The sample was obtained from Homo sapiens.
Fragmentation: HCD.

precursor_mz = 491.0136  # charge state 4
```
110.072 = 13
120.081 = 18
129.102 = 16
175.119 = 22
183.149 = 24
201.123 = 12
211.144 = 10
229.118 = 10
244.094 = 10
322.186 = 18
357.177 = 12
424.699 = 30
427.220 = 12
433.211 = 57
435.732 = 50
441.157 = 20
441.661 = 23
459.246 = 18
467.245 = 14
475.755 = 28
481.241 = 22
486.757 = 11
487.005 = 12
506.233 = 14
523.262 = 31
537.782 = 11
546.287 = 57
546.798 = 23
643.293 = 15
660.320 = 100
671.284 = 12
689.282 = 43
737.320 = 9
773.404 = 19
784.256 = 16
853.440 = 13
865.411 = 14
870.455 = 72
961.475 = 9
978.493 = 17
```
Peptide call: KEQHVQDIIPINSHFR 99%
Modifications: none; Monoisotopic mass: 1960.0279 Da; Mass error: -1.3 ppm; Matched intensity: 71%; Protein: Inositol polyphosphate 5-phosphatase OCRL (OCRL, Q01968); Species: Homo sapiens
Peaks accounted for:
  660.320 y5+
  870.455 y7+
  433.211 b7++
  435.732 y7++
  523.262 b4+
  424.699 b7-NH3++
  183.149 int(IP-CO)
  175.119 y1+
  481.241 b8-NH3++
  773.404 y6+
  120.081 imm. F
  459.246 y3+
  322.186 y2+
  978.493 b8+
  643.293 y5-NH3+
  506.233 b4-NH3+
  865.411 b7+
  110.072 imm. H
  201.123 int(DI-CO)
  427.220 y7-NH3++
  487.005 precursor-NH3++++ isotope
  357.177 int(QDI)
  537.782 b9-NH3++
  486.757 precursor-NH3++++
  229.118 int(DI)
  244.094 int(QD)
  211.144 int(IP)
  961.475 b8-NH3+